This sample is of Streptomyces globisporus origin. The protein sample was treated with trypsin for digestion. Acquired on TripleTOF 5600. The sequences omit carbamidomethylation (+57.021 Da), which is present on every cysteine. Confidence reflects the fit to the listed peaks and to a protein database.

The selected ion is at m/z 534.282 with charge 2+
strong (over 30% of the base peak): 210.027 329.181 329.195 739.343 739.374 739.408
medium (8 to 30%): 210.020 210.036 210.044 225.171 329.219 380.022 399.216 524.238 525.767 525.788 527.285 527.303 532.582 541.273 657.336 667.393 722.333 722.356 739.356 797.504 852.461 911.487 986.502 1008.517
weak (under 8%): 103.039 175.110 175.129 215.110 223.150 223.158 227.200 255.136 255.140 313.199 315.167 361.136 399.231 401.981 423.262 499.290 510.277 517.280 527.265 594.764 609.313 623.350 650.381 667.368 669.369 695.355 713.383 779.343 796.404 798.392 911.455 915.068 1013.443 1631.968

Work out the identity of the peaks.
y(3): 329.20
y(5): 541.27
y(8): 911.46
b(3): 399.23
b(4): 527.29
b(6): 739.37
b(7): 796.40
y(5)-17: 524.24
b(4)-17: 510.28
b(6)-17: 722.36
precursor-17^2: 525.77

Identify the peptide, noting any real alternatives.
RLEQPDGPR
Match probability: 0.95

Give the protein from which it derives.
Proteasome subunit beta (prcB, A0ABN8V9J1), residues 269 to 277.

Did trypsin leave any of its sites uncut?
Yes, 1: after R1.